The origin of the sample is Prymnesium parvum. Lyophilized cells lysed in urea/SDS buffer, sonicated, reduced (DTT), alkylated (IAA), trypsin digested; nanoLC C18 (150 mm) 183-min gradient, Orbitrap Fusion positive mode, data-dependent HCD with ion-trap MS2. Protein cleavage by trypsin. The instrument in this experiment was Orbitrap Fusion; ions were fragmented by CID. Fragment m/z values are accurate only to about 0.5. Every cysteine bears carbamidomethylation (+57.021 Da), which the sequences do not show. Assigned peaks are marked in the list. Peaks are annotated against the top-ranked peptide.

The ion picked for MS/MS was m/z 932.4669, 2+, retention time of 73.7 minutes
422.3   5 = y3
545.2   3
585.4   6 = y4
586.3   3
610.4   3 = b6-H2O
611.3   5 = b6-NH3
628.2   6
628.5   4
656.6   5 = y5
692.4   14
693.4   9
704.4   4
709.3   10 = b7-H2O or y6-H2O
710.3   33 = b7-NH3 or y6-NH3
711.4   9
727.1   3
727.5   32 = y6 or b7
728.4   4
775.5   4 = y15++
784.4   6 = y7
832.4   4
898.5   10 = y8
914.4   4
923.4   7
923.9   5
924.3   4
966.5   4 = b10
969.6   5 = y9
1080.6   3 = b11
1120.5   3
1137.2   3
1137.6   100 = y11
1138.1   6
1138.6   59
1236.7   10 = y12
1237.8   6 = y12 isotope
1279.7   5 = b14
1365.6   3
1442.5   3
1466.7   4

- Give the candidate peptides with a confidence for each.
  SNLGQQVPAANGAAYFQK
Estimated probability: 0.99

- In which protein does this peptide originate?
  2-oxoisovalerate dehydrogenase subunit alpha (AB1Y20_008625, A0AB34IS27), residues 191 to 208.